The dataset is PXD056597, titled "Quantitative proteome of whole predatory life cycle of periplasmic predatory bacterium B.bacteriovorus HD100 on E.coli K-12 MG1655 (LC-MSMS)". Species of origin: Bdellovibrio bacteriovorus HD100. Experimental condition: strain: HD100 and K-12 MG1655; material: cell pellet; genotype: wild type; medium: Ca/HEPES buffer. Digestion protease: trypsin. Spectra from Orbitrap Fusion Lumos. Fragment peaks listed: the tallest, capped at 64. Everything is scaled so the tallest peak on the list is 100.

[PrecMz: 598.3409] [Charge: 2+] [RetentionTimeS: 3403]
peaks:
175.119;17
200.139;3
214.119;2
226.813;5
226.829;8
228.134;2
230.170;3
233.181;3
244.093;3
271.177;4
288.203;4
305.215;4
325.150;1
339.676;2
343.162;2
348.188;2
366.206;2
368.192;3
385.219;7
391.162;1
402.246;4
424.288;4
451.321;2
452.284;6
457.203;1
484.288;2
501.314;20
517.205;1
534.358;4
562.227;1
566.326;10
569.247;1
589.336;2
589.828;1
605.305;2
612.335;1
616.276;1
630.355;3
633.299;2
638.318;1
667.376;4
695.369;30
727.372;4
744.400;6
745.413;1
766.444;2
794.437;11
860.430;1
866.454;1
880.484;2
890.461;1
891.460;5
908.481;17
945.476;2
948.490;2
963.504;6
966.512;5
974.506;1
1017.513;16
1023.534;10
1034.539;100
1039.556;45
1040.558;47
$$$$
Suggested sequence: (tmtpro)-FNEVNIR, near certain, 99%
Chemical formula: C47[13C]7H87N13[15N]2O15
Theoretical neutral mass: 1194.6682 Da
Matched intensity: 37%
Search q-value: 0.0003
From protein: NADH-quinone oxidoreductase subunit K (nuoK, Q6MGN5)
Protein positions: 94-100
Neutral mass: 1194.667 Da
Order not fixed by the main ion series: none
Peak annotations:
- 175.119: y1
- 271.177: y2-NH3
- 288.203: y2
- 305.215: tag ion
- 325.150: int(NEV-H2O)
- 343.162: int(NEV)
- 385.219: y3-NH3
- 402.246: y3
- 424.288: a1
- 452.284: b1
- 457.203: int(NEVN)
- 484.288: y4-NH3
- 501.314: y4
- 566.326: b2
- 589.336: prec-H2O^2+
- 589.828: prec-NH3^2+
- 630.355: y5
- 667.376: a3
- 695.369: b3
- 727.372: y6-NH3
- 744.400: y6
- 766.444: a4
- 794.437: b4
- 880.484: a5
- 891.460: b5-NH3
- 908.481: b5